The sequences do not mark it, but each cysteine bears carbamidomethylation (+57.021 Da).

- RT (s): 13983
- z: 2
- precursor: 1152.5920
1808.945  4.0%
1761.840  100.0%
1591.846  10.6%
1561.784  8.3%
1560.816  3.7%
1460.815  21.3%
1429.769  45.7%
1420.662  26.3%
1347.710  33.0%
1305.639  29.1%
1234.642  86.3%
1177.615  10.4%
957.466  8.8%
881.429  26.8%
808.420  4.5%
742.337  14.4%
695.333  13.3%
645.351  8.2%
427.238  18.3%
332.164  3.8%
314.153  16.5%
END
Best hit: EQGVGELMLIGGAQLYGQALEK
Reliability: 90%
Calculated mass: 2303.1831 Da | Error: -5.9 ppm | Backbone bonds with an ion: 7 of 21 | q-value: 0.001 | Taxon: Pseudomonas putida | Order not shown by the fragments: E1-L7, G12-L15, G17-K22
Ions assigned:
645.351	y6
808.420	y7
1177.615	y11
1234.642	y12
1347.710	y13
1460.815	y14
1591.846	y15
957.466	b9
695.333	b7-H2O

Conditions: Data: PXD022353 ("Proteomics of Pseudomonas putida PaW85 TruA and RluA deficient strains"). Sample: Pseudomonas putida KT2440. The sample: strain: PaW85 (KT2440 isogenic); material: whole cells; genotype: rluA deletion; medium: M9 glucose + casamino acids; time: mid-log phase. Enzyme used for proteolysis: trypsin. Instrument of acquisition: LTQ Orbitrap XL.